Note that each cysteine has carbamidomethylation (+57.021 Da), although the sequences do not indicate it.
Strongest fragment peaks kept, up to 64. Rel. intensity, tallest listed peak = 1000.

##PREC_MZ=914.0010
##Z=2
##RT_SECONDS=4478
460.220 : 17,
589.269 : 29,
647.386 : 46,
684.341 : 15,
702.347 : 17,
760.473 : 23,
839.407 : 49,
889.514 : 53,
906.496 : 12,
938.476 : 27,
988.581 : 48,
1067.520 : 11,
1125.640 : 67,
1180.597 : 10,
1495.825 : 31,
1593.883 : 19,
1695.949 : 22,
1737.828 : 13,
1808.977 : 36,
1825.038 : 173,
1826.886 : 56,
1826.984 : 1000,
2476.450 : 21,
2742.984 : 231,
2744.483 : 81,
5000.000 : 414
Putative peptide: MTVQELHVELPYVIR
Certainty: high
Alternatives: none in contention
Chemical formula: C83H135N21O23S | Precursor error: +6.2 ppm | Explained intensity: 58% | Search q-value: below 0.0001 | Measured neutral mass: 1825.987 Da | Residues whose order the peaks leave open: T2-V3, P11-R15
Fragment annotation: 647.386 y_5+, 760.473 y_6+, 889.514 y_7+, 988.581 y_8+, 1125.640 y_9+, 1495.825 y_12+, 1695.949 y_14+, 460.220 b_4+, 589.269 b_5+, 702.347 b_6+, 839.407 b_7+, 938.476 b_8+, 1067.520 b_9+, 1180.597 b_10+, 684.341 b_6-H2O+, 1826.984 precursor+

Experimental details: Biological source: Adineta vaga. Recorded for this sample: material: whole animal soluble protein extract. Peptides were produced with trypsin as the protease. MS/MS acquired on timsTOF Pro.